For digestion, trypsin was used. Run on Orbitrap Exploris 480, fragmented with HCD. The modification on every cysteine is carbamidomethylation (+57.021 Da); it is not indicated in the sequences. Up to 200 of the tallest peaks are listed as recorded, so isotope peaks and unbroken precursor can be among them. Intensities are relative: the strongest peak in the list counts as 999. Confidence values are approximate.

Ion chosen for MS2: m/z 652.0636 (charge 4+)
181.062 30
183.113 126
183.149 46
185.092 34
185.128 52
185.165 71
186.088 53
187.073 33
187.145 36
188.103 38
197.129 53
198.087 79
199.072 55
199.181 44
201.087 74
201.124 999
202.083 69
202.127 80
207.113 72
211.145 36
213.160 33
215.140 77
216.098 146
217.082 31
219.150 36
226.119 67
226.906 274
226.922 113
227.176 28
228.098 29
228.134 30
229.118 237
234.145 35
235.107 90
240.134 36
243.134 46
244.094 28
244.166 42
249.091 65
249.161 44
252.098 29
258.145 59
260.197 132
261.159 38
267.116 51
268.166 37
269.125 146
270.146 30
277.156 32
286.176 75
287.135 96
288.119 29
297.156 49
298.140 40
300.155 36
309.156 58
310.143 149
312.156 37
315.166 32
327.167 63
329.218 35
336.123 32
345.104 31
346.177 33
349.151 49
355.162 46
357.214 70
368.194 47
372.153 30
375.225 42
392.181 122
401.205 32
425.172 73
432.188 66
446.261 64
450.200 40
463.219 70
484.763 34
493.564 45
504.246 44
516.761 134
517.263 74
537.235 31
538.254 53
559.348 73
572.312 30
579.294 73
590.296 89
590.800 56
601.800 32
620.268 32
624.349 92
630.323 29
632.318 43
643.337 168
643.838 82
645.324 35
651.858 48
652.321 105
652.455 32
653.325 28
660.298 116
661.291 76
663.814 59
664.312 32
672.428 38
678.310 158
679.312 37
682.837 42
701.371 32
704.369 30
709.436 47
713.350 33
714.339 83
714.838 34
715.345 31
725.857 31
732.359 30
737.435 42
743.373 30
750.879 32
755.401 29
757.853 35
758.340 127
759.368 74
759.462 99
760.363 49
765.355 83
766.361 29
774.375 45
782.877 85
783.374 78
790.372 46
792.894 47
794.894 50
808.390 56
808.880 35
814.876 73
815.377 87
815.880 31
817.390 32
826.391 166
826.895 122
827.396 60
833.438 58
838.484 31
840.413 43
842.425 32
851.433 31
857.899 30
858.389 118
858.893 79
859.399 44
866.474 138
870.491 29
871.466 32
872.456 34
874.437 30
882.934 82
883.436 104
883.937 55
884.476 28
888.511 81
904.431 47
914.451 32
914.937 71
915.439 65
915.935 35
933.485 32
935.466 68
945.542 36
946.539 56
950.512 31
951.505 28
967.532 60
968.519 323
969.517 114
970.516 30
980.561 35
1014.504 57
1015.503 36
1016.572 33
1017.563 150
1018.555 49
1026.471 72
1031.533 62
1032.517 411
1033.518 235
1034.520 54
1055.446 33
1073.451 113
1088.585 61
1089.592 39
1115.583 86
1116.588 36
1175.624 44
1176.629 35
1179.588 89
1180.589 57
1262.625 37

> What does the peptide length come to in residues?
A total of 24 residues.

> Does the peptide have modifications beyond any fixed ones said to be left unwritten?
Yes. Modification list: oxidation on M22 and deamidation on Q23.

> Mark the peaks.
579.29	y4
765.36	y6
935.47	y8
1032.52	y9
516.76	y9^2
663.81	y11^2
714.34	y12^2
757.85	y13^2
814.88	y15^2
858.39	y16^2
914.94	y17^2
229.12	b2
392.18	b3
463.22	b4
678.31	b6
258.15	y2-H2O
630.32	y5-CH4SO
871.47	y8-CH4SO
968.52	y9-CH4SO
1014.50	y9-H2O
484.76	y9-CH4SO^2
1262.63	y11-CH4SO
725.86	y13-CH4SO^2
782.88	y15-CH4SO^2
826.39	y16-CH4SO^2
882.93	y17-CH4SO^2
660.30	b6-H2O
661.29	b6-NH3
759.37	b7-H2O
872.46	b8-H2O
201.12	a2
202.08	int SGG
268.17	int PGI
269.13	int ANT-H2O
287.14	int ANT
297.16	int NTV-H2O
300.16	int IAD
315.17	int NTV
349.15	int YAN
357.21	int VLSG
450.20	int YANT
202.13	a2 isotope
517.26	y9^2 isotope
664.31	y11^2 isotope
679.31	b6 isotope
714.84	y12^2 isotope
715.35	y12^2 2nd isotope
766.36	y6 isotope
783.37	y15-CH4SO^2 isotope
815.38	y15^2 isotope
815.88	y15^2 2nd isotope
826.90	y16-CH4SO^2 isotope
827.40	y16-CH4SO^2 2nd isotope
858.89	y16^2 isotope
859.40	y16^2 2nd isotope
883.44	y17-CH4SO^2 isotope
883.94	y17-CH4SO^2 2nd isotope
915.44	y17^2 isotope
915.94	y17^2 2nd isotope
969.52	y9-CH4SO isotope
970.52	y9-CH4SO 2nd isotope
1015.50	y9-H2O isotope
1033.52	y9 isotope
1034.52	y9 2nd isotope

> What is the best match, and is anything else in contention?
  DLYANTVLSGGSTMYPGIADRM(+15.99)Q(+0.98)K - 0.98

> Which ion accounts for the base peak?
What appears at m/z 201.124 is a2, namely the first 2 residues (DL), charge 1+, minus CO.

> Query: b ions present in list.
b2, b3, b4 and b6.